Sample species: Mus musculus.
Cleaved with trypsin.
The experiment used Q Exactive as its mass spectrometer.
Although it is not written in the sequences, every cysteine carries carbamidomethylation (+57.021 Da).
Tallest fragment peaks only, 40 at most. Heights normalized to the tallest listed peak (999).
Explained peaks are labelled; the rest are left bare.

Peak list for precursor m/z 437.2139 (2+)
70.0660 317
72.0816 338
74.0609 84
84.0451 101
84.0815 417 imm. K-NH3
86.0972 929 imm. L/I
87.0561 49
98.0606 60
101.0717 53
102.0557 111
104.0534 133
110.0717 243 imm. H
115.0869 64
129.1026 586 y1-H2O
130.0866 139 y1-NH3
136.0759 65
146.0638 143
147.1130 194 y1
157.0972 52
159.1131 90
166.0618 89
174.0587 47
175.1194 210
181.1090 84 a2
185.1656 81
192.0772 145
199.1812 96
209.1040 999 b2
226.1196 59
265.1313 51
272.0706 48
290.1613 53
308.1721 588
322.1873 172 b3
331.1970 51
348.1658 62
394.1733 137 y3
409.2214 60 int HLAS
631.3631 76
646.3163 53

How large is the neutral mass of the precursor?
Neutral mass = 2 × (m/z − 1.00728) = 872.413 Da.

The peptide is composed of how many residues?
8 residues.

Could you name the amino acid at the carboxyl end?
K = lysine.

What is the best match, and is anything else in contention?
AHLASCSK
Assignment confidence: good

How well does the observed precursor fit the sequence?
The m/z should be 437.2160 in theory, so the error is -4.8 ppm.

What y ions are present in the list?
y1 and y3.

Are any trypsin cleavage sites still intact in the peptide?
Count: 0.